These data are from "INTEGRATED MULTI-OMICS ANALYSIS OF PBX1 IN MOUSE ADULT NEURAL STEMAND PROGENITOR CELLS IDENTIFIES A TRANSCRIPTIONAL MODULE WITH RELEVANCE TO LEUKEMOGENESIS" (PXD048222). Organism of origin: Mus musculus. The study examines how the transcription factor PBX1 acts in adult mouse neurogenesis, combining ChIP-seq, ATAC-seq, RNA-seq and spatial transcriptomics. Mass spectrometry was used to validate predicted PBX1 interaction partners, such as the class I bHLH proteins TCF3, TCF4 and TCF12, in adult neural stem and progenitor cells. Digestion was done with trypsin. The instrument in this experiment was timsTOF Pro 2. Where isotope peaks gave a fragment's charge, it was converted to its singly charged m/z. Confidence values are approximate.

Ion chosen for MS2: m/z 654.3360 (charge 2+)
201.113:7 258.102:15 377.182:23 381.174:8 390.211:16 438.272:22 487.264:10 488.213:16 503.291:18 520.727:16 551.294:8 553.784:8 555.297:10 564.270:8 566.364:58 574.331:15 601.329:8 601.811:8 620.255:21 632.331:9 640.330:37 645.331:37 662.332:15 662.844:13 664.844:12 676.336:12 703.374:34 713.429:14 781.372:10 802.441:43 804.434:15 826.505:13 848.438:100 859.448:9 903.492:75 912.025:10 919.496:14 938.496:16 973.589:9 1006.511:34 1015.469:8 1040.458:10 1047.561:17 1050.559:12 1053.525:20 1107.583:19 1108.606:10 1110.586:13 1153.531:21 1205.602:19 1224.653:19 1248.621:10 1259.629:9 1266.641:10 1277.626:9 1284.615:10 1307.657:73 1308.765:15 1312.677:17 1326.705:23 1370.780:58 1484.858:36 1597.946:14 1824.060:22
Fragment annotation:
390.211,y3 +WGK
503.291,y4 +L
574.331,y5 +A
703.374,y6 +E
802.441,y7 +V
903.492,y8 +T
1050.559,y9 +F
1107.583,y10 +G
488.213,b5-18
645.331,p-18^2
1307.657,p
Proposed peptides:
1) AEGFTVEALWGK	99%
Calculated mass: 1306.6558 Da
Precursor mass error: +1.3 ppm
Share of listed intensity explained: 27%
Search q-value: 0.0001
Organism: Mus musculus